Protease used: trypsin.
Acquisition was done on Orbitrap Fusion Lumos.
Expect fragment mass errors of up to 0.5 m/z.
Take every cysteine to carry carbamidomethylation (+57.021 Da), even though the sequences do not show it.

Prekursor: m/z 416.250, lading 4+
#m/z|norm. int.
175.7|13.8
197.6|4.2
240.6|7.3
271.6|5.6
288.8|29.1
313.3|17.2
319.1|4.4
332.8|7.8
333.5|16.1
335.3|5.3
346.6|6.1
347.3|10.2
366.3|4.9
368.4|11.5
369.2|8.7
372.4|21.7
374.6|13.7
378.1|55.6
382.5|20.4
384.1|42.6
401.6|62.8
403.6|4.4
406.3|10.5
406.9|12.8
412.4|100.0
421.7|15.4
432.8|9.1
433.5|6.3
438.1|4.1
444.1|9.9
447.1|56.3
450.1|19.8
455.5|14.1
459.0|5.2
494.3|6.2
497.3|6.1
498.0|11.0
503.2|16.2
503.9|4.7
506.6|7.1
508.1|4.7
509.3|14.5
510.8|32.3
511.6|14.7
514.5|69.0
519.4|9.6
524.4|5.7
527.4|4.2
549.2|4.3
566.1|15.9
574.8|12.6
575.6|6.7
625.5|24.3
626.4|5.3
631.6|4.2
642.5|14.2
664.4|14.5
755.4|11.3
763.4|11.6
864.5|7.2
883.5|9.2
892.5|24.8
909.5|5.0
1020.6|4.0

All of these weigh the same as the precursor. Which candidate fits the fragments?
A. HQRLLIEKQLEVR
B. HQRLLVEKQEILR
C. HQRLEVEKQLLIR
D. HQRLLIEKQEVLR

It is C, HQRLEVEKQLLIR. b and y ions matched: 5 for A, 11 for B, 18 for C and 5 for D.

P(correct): 99%
Ion assignments: 332.8 (b5^2); 382.5 (b6^2); 401.6 (y3); 447.1 (b7^2); 509.3 (y12^3); 510.8 (b8^2); 514.5 (y4); 566.1 (b9-H2O^2); 574.8 (b9^2); 625.5 (y5-NH3); 626.4 (y5-NH3 13C); 631.6 (b10^2); 642.5 (y5); 664.4 (b5); 763.4 (b6); 892.5 (b7); 1020.6 (b8)